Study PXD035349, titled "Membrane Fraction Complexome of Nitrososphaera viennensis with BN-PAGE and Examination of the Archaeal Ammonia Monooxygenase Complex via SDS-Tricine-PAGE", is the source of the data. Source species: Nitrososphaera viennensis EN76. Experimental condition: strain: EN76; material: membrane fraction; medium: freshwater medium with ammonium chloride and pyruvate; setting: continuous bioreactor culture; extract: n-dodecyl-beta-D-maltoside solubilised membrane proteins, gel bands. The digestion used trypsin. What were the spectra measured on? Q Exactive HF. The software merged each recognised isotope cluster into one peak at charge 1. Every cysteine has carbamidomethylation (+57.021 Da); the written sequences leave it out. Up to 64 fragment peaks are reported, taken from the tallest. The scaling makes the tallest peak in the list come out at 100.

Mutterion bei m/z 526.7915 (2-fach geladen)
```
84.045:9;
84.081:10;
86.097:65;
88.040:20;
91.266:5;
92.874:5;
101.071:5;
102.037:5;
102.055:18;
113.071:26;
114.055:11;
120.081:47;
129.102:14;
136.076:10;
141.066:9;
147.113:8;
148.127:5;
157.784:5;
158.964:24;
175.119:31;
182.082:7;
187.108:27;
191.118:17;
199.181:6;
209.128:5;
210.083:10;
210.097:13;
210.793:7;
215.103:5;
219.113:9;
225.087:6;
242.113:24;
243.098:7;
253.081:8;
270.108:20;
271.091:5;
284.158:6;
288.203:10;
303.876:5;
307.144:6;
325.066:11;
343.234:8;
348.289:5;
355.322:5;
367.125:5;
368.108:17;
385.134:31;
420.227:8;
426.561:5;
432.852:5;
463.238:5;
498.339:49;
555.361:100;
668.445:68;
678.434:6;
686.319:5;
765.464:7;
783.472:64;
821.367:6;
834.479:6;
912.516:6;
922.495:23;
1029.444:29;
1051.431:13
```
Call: [+26.0157]-NEDLGPLLR 75%
Labelled peaks: 175.119: y1, 288.203: y2, 498.339: y4, 555.361: y5, 668.445: y6, 783.472: y7, 912.516: y8, 141.066: b1, 270.108: b2, 385.134: b3, 765.464: y7-H2O, 253.081: b2-NH3, 367.125: b3-H2O, 368.108: b3-NH3, 113.071: a1, 242.113: a2, 84.045: imm(E-H2O), 86.097: imm(L/I), 88.040: imm(D), 102.055: imm(E)